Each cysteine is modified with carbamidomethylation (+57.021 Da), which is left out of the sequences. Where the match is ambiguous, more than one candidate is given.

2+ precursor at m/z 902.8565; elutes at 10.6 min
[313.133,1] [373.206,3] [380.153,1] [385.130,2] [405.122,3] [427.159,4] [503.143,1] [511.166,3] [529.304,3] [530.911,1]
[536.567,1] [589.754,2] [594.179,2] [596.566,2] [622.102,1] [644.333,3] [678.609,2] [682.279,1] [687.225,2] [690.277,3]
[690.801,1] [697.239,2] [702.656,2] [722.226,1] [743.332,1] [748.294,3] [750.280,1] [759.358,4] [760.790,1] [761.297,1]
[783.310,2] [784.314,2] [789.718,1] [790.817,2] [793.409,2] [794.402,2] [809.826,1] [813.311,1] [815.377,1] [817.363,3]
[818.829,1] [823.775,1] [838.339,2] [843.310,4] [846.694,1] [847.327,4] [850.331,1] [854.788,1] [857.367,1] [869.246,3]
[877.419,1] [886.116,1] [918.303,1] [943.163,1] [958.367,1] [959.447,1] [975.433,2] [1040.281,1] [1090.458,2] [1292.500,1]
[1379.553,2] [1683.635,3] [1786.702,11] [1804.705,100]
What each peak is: 373.206 y3 +PEK; 529.304 y4 +R; 644.333 y5 +D; 759.358 y6 +D; 975.433 y8 +TD; 1090.458 y9 +D; 1379.553 y12 +SDS; 690.277 y12^2; 783.310 y14^2 +AD; 818.829 y15^2 +A; 857.367 y7-17; 809.826 y15-18^2; 838.339 y16-18^2; 697.239 b8-18; 1804.705 precursor
Call: (pyro)-QGAADSDSDTDDDRPEK [confident]
Mods: cyclisation to pyroglutamate on the N-terminus
Formula: C69H105N21O36
Calculated mass: 1803.7031 Da
Mass error: -2.6 ppm
Intensity explained: 59%
Observed mass: 1803.698 Da
Stretches of unproven order: Q1-G2, A4-D5, S6-S8, T10-D11, P15-K17

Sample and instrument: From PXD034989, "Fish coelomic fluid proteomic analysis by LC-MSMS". Digestion enzyme: trypsin. Instrument of acquisition: timsTOF Pro.